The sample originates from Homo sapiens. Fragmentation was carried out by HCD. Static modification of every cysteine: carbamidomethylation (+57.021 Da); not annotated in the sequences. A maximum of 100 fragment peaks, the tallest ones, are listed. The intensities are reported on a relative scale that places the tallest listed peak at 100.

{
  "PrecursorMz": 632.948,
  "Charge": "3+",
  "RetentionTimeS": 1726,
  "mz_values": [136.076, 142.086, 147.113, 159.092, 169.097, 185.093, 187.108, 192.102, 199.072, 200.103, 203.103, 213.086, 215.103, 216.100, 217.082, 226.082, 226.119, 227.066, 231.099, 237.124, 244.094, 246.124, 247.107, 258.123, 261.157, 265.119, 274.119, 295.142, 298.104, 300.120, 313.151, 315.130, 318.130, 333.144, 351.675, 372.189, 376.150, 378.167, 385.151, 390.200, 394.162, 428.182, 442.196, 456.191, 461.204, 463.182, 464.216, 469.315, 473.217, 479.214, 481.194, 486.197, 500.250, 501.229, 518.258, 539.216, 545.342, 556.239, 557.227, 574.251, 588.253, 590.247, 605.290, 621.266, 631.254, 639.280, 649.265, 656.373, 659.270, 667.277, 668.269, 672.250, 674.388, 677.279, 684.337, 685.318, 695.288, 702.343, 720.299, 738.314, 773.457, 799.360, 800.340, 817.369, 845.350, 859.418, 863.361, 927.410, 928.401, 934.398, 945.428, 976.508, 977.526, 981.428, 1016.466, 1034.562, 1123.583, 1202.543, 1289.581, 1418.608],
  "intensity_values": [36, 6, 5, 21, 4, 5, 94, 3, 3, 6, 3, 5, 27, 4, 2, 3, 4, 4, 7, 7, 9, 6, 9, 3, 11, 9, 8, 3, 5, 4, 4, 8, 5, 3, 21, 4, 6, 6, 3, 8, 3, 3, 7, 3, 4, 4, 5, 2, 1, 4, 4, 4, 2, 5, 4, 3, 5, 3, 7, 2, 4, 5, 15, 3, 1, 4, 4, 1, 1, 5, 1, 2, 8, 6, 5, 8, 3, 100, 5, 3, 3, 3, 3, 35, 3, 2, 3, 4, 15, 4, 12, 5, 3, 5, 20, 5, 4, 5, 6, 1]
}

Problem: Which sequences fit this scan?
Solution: DVYTESWAQDPSQENK
Match probability: 99%
Other candidates: none in contention

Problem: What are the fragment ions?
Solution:
  136.076 imm. Y
  147.113 y1
  159.092 imm. W
  185.093 int(PS)
  187.108 a2
  199.072 int(ES-18)
  200.103 int(AQ)
  203.103 int(TE-28)
  213.086 int(DP)
  215.103 b2
  216.100 int(SQ)
  217.082 int(ES)
  231.099 int(TE)
  237.124 int(YT-28)
  244.094 int(QD)
  246.124 int(SW-28)
  247.107 int(YT-18)
  258.123 int(WA)
  261.157 y2
  265.119 int(YT)
  274.119 int(SW)
  295.142 int(PSQ-18)
  300.120 int(DPS)
  313.151 int(PSQ)
  315.130 int(AQD)
  318.130 int(TES)
  351.675 y6^2+
  372.189 y3-18
  376.150 int(YTE-18)
  378.167 b3
  390.200 y3
  394.162 int(YTE)
  428.182 int(QDPS)
  442.196 int(PSQE)
  461.204 b4-18
  464.216 y8-18^2+
  473.217 y8^2+
  479.214 b4
  481.194 int(YTES)
  500.250 y4-18
  501.229 y4-17
  518.258 y4
  556.239 int(PSQEN)
  590.247 b5-18
  605.290 y5
  677.279 b6-18
  684.337 y6-18
  685.318 y6-17
  695.288 b6
  702.343 y6
  799.360 y7-18
  800.340 y7-17
  817.369 y7
  863.361 b7-18
  927.410 y8-18
  928.401 y8-17
  934.398 b8-18
  945.428 y8
  1016.466 y9
  1202.543 y10
  1289.581 y11
  1418.608 y12

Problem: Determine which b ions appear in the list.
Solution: b2, b3, b4 and b6.

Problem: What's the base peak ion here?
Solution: What appears at m/z 702.343 is y6, namely the last 6 residues (PSQENK), charge 1+.